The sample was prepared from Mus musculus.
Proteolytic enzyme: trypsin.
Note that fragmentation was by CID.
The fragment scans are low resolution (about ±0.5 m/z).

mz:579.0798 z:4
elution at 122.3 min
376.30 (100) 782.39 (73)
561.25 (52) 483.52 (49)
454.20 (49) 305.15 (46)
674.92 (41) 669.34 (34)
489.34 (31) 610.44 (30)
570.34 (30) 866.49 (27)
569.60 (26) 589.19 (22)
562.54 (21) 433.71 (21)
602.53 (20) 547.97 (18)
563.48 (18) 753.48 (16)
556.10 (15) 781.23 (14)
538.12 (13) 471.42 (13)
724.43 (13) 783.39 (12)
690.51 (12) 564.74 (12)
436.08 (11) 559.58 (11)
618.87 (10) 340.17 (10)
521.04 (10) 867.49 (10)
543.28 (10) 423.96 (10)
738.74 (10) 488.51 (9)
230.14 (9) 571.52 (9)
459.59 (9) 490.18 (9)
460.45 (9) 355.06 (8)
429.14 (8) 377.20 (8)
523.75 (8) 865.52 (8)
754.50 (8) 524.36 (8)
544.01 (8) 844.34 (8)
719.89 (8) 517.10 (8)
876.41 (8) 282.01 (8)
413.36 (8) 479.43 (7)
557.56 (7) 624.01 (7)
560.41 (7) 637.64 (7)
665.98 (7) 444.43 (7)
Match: (tmt)-SAAPGGVPLQPQDLEFTK(tmt) - possible, 40%
Precursor neutral mass: 2312.290 Da
Peak labels: 376.30 -> y1, 377.20 -> y1+i, 724.43 -> y10^2 or b13^2, 753.48 -> y4, 754.50 -> y4+i, 781.23 -> b14^2, 866.49 -> y5 or b8